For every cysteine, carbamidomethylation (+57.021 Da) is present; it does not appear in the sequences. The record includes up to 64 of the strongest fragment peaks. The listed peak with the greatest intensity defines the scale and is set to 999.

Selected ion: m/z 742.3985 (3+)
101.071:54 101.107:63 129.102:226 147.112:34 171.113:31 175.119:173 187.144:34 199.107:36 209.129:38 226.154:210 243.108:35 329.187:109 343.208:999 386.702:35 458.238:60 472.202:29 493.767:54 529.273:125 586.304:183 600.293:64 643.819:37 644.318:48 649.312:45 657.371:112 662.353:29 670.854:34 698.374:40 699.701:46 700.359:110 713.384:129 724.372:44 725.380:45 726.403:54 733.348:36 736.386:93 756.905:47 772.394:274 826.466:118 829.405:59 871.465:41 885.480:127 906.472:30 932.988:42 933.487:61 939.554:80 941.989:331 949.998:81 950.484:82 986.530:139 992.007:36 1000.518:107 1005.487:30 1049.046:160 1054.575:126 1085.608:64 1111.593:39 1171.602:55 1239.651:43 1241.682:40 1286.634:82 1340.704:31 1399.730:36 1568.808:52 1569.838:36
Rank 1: KPTSGEILLDGQTIDKADPAR (prob. 0.99)
Modifications: none; Monoisotopic mass: 2224.1699 Da; Error: +1.7 ppm; Precursor neutral mass: 2224.174 Da; Residues whose order the peaks leave open: G5-E6, P19-A20
Matched peaks:
101.071 54 imm Q
101.107 63 a1
129.102 226 n/a
147.112 34 n/a
171.113 31 n/a
175.119 173 y1
187.144 34 n/a
199.107 36 b4-17^2
209.129 38 b2-17
226.154 210 b2
243.108 35 n/a
329.187 109 y6^2
343.208 999 y3
386.702 35 y7^2
458.238 60 y4
472.202 29 int PTSGE
493.767 54 y9^2
529.273 125 y5
586.304 183 y11^2
600.293 64 b6
643.819 37 y12^2
644.318 48 y12^2+i
649.312 45 n/a
657.371 112 y6
662.353 29 b13-17^2
670.854 34 b13^2
698.374 40 n/a
699.701 46 y20^3
700.359 110 y13^2
713.384 129 b7
724.372 44 n/a
725.380 45 n/a
726.403 54 n/a
733.348 36 n/a
736.386 93 parent-18^3
756.905 47 y14^2
772.394 274 y7
826.466 118 b8
829.405 59 n/a
871.465 41 n/a
885.480 127 y8
906.472 30 y17^2
932.988 42 b18-18^2
933.487 61 b18-17^2
939.554 80 b9
941.989 331 b18^2
949.998 81 y18^2
950.484 82 n/a
986.530 139 y9
992.007 36 y19-17^2
1000.518 107 y19^2
1005.487 30 n/a
1049.046 160 y20^2
1054.575 126 b10
1085.608 64 n/a
1111.593 39 b11
1171.602 55 y11
1239.651 43 b12
1241.682 40 n/a
1286.634 82 y12
1340.704 31 b13
1399.730 36 y13
1568.808 52 b15
1569.838 36 n/a

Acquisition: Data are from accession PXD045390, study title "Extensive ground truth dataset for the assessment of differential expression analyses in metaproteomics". The proteins underwent trypsin digestion. The instrument in this experiment was Orbitrap Exploris 480; ions were fragmented by HCD.